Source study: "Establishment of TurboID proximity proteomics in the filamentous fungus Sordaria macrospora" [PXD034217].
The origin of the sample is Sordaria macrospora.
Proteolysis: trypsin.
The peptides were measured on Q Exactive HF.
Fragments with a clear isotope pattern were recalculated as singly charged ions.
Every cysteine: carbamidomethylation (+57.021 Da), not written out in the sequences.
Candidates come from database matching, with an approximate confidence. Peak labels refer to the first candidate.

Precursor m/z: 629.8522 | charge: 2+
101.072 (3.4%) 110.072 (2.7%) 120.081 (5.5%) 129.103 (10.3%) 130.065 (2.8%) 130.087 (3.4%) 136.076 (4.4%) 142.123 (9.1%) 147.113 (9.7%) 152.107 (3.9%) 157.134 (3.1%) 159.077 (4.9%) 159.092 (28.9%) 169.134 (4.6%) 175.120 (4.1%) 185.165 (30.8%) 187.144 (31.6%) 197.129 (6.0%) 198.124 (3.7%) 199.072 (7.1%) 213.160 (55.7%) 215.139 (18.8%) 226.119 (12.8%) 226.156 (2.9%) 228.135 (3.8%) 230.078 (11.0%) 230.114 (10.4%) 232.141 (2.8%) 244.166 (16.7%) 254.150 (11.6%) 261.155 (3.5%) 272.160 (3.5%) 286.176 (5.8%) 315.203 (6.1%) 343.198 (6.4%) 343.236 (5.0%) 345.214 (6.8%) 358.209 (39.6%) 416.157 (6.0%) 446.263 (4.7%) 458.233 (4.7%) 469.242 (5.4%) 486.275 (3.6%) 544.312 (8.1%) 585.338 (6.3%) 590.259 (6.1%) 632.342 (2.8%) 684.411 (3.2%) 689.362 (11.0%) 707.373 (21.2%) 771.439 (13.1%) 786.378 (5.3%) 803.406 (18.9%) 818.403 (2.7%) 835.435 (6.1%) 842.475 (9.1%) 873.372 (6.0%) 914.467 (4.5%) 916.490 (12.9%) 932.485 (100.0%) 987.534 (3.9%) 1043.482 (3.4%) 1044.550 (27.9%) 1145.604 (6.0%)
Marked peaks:
| m/z | ion |
|---|---|
| 147.11 | y1 |
| 244.17 | y2 |
| 345.21 | y3 |
| 446.26 | y4 |
| 632.34 | y5 |
| 689.36 | y6 |
| 803.41 | y7 |
| 916.49 | y8 |
| 987.53 | y9 |
| 1044.55 | y10 |
| 1145.60 | y11 |
| 215.14 | b2 |
| 272.16 | b3 |
| 343.20 | b4 |
| 914.47 | b9 |
| 129.10 | y1-H2O |
| 130.09 | y1-NH3 |
| 226.16 | y2-H2O |
| 786.38 | y7-NH3 |
| 197.13 | b2-H2O |
| 254.15 | b3-H2O |
| 187.14 | a2 |
| 315.20 | a4 |
| 230.11 | internal-TGA |
| 159.09 | imm(W) |
Call: LTGALNGWTTPK - 90%
Modified residues: none
Formula: C57H91N15O17
Precursor error: +14.4 ppm
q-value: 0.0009
Organism: Sordaria macrospora
Order not fixed by the main ion series: none